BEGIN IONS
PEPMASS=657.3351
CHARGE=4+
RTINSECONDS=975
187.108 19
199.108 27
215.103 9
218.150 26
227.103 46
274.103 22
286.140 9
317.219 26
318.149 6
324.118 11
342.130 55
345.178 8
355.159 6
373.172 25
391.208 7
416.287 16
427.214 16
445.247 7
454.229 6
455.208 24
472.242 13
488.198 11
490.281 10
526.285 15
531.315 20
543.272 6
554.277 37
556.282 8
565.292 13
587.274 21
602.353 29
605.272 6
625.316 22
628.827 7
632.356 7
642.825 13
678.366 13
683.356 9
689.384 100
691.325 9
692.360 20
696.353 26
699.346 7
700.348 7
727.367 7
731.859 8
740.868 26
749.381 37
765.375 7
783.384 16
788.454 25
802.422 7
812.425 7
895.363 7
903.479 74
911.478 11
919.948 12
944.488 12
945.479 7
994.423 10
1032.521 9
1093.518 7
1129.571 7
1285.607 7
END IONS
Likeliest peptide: VAM[Oxidation]HVAASKPDFVNPEDVSAEVVAK
Match probability: 0.90
Modifications: oxidation on M3 | Calculated monoisotopic mass: 2625.3109 Da | Error: +0.2 ppm | Share of listed intensity explained: 25% | Measured neutral mass: 2625.311 Da | Stretches of unproven order: V1-M3, P10-E21, A24-K25
Ions assigned: 218.150 y2; 317.219 y3; 318.149 b3; 391.208 b4-CH4SO; 416.287 y4; 427.214 a4; 455.208 b4; 490.281 b5-CH4SO; 526.285 a5; 554.277 b5; 625.316 b6; 632.356 b7-CH4SO; 696.353 b7; 765.375 b8-H2O; 783.384 b8; 911.478 b9

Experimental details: The proteins had been digested by trypsin. Data acquired on Q Exactive HF.